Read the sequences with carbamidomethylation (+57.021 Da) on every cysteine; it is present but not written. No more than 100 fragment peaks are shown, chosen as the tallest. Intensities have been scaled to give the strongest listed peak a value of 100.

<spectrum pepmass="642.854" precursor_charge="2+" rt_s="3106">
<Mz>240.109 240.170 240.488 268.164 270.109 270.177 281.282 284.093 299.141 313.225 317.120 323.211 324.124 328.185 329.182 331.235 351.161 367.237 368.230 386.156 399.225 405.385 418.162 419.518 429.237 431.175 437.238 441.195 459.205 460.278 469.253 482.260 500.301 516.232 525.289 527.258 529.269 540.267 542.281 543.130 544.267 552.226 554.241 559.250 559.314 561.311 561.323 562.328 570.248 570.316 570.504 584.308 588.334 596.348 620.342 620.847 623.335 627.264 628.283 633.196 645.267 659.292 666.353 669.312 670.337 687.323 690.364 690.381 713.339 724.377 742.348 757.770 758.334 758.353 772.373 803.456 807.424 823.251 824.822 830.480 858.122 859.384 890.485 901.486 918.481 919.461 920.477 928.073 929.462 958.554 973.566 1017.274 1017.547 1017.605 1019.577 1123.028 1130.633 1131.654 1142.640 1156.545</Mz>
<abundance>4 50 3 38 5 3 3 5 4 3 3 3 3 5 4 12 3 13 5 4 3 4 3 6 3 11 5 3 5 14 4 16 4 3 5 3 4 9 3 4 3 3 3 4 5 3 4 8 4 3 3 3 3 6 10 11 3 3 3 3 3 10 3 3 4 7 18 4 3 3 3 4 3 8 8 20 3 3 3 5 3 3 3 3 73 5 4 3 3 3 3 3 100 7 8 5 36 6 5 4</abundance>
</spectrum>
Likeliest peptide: none found

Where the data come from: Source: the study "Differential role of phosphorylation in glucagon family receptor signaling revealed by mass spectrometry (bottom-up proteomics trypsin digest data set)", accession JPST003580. Sample species: Homo sapiens. Sample conditions: strain: FreeStyle 293-F; material: cells; treatment: glucagon (1-29); dose: 1 µM; time: 10 min. Proteolytic enzyme: trypsin.